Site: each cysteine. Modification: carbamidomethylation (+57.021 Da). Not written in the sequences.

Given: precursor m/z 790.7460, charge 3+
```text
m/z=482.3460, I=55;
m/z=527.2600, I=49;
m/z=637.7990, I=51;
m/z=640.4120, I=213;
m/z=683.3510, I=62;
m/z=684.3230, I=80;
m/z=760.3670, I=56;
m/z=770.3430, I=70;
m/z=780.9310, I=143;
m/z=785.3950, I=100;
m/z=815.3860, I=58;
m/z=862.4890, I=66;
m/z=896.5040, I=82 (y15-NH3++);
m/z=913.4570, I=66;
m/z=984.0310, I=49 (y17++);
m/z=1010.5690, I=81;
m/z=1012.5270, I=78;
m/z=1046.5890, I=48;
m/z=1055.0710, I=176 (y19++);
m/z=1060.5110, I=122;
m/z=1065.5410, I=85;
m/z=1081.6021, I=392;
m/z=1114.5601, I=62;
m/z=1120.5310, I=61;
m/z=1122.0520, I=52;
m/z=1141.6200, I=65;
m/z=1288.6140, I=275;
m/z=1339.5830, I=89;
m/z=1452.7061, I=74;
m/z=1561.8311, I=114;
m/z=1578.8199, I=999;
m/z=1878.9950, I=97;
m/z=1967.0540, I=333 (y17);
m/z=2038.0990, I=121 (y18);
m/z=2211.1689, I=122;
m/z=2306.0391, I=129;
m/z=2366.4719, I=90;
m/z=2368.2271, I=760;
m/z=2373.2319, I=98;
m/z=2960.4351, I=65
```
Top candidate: CTAASASPLHTHLALLWEVHR
Probability correct: 0.60
Not ruled out: none
Observed mass: 2369.216 Da

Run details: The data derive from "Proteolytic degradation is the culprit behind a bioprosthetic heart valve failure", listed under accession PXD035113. The sample was obtained from Homo sapiens. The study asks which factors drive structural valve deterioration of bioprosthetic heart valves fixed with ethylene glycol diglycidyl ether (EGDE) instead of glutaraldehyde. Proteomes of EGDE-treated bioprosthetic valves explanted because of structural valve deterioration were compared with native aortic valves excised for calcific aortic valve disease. The proteins were cleaved with trypsin. Mass spectrometer: maXis.